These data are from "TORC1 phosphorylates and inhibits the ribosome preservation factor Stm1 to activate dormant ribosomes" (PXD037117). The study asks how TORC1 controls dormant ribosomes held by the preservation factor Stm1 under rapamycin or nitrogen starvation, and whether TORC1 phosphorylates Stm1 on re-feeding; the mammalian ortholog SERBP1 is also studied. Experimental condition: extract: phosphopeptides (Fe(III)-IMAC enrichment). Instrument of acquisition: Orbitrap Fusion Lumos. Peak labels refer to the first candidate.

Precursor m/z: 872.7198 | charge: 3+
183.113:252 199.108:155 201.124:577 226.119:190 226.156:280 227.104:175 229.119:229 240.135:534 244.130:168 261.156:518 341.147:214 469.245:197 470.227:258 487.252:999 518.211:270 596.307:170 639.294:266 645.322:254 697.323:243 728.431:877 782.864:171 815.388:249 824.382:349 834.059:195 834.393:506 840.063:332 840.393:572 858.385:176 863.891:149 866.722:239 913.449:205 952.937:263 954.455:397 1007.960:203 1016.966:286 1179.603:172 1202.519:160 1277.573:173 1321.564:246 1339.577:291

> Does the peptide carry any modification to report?
Yes. The peptide carries the following: phosphorylation on T14.

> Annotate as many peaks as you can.
int. PE-CO (199.108), a2 (201.124), int. PK (226.156), int. PE (227.104), b2 (229.119), y4++ (244.130), y2 (261.156), int. PEN (341.147), y4-H2O (469.245), y4-NH3 (470.227), y4 (487.252), y9-NH3++ (518.211), b5-H2O (596.307), y11++ (639.294), y6 (645.322), b13++ (782.864), b14-H3PO4++ (824.382), precursor-H3PO4+++ (840.063), precursor-H3PO4+++ M+1 (840.393), b7 (858.385), precursor-H2O+++ (866.722), y17-H3PO4++ (952.937), y9-H3PO4 (954.455), y18-H3PO4++ (1016.966), y11-H3PO4 (1179.603), b10 (1202.519), y11 (1277.573), b11-H2O (1321.564), b11 (1339.577)

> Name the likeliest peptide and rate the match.
EVEKQEDTENHPKT[Phospho]PESAPENK
Assignment confidence: almost certain, 98%

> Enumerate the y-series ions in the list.
y2, y4, y6 and y11.